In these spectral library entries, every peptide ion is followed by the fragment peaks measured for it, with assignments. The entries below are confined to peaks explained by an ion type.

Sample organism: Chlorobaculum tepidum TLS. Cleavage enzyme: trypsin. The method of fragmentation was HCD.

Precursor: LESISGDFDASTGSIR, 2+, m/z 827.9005
201.123 | 120 "int. SI"; 215.139 | 305 "a2";
243.134 | 455 "b2"; 263.103 | 82 "int. DF";
288.203 | 148 "y2"; 312.156 | 441 "b3-H2O";
330.166 | 279 "b3"; 432.259 | 68 "y4";
533.303 | 115 "y5"; 620.337 | 193 "y6";
691.373 | 483 "y7"; 806.402 | 222 "y8";
953.468 | 471 "y9"; 1068.493 | 78 "y10";
1125.515 | 336 "y11"; 1212.549 | 1000 "y12";
1325.636 | 112 "y13"; 1412.665 | 239 "y14"
Probability correct: 99%

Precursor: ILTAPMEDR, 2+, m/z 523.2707
199.180 | 518 "a2"; 227.175 | 225 "b2";
229.099 | 29 "int. PM"; 290.145 | 100 "y2";
310.212 | 99 "b3-H2O"; 324.144 | 150 "y5^2";
328.223 | 112 "b3"; 381.248 | 42 "b4-H2O";
419.189 | 58 "y3"; 457.720 | 36 "y8-H2O^2";
473.170 | 34 "int. PMED"; 630.255 | 90 "y5-NH3";
647.281 | 705 "y5"; 718.319 | 199 "y6";
819.365 | 1000 "y7"; 932.448 | 127 "y8"
Probability correct: 99%

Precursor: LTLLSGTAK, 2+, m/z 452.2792
187.144 | 913 "a2"; 197.128 | 377 "b2-H2O";
200.139 | 376 "y2-H2O"; 201.123 | 145 "y2-NH3";
215.139 | 538 "b2"; 218.150 | 213 "y2";
228.097 | 113 "int. SGT-H2O"; 246.108 | 100 "int. SGT";
310.212 | 228 "b3-H2O"; 376.220 | 288 "y4";
445.241 | 177 "y5-H2O"; 463.251 | 1000 "y5";
558.326 | 102 "y6-H2O"; 576.335 | 924 "y6";
671.411 | 114 "y7-H2O"; 689.419 | 939 "y7";
790.468 | 611 "y8"
Probability correct: 99%

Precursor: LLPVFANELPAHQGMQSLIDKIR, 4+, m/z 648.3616
186.087 | 104 "int. AN"; 191.118 | 112 "int. FA-CO";
197.128 | 549 "int. PV"; 199.180 | 547 "a2";
200.139 | 91 "y3-NH3^2"; 201.123 | 282 "int. SL";
219.113 | 100 "int. FA"; 227.175 | 211 "b2";
244.092 | 183 "int. NE"; 266.125 | 85 "int. HQ";
288.204 | 106 "y2"; 314.207 | 105 "int. SLI";
315.129 | 142 "int. ANE"; 344.196 | 169 "int. PVF";
411.226 | 97 "int. ELPA"; 416.298 | 250 "y3";
462.198 | 133 "int. FANE"; 531.325 | 363 "y4";
591.814 | 108 "y21^4"; 592.070 | 95 "y21^4 isotope";
644.408 | 375 "y5"; 644.853 | 114 "y11^2";
658.321 | 154 "int. PVFANE"; 713.383 | 263 "y12^2";
723.385 | 129 "y19^3"; 788.924 | 134 "y14-NH3^2";
797.429 | 1000 "y14^2"; 844.525 | 182 "y7";
853.972 | 349 "y15^2"; 909.482 | 116 "y16-H2O^2";
918.494 | 113 "y16^2"; 1011.036 | 159 "y18^2";
1084.561 | 187 "y19^2"; 1103.616 | 189 "y9";
1160.644 | 301 "y10"; 1593.845 | 155 "y14"
Probability correct: 99%

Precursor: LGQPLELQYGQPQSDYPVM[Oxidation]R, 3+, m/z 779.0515
259.641 | 62 "y4^2"; 299.171 | 249 "b3";
340.187 | 491 "int. PLE"; 349.150 | 200 "int. QYG";
353.182 | 91 "int. ELQ-H2O"; 371.193 | 121 "int. ELQ";
428.178 | 148 "int. PQSD"; 453.271 | 218 "int. PLEL";
454.277 | 329 "y4-CH4SO"; 497.227 | 75 "y8-H2O^2";
518.275 | 472 "y4"; 522.757 | 133 "y9-CH4SO^2";
545.753 | 114 "y9-H2O^2"; 546.247 | 100 "y9-NH3^2";
554.758 | 310 "y9^2"; 581.330 | 278 "int. PLELQ";
617.340 | 740 "y5-CH4SO"; 638.350 | 255 "b6";
681.338 | 355 "y5"; 732.369 | 124 "y6-CH4SO";
744.394 | 85 "int. PLELQY"; 751.438 | 87 "b7";
796.364 | 105 "y6"; 819.399 | 658 "y7-CH4SO";
879.492 | 169 "b8"; 883.398 | 524 "y7";
947.456 | 203 "y8-CH4SO"; 1011.463 | 107 "y8";
1044.509 | 1000 "y9-CH4SO"; 1108.508 | 433 "y9";
1229.595 | 126 "y11-CH4SO"; 1230.594 | 156 "y11-CH4SO isotope";
1392.654 | 81 "y12-CH4SO"
Probability correct: 99%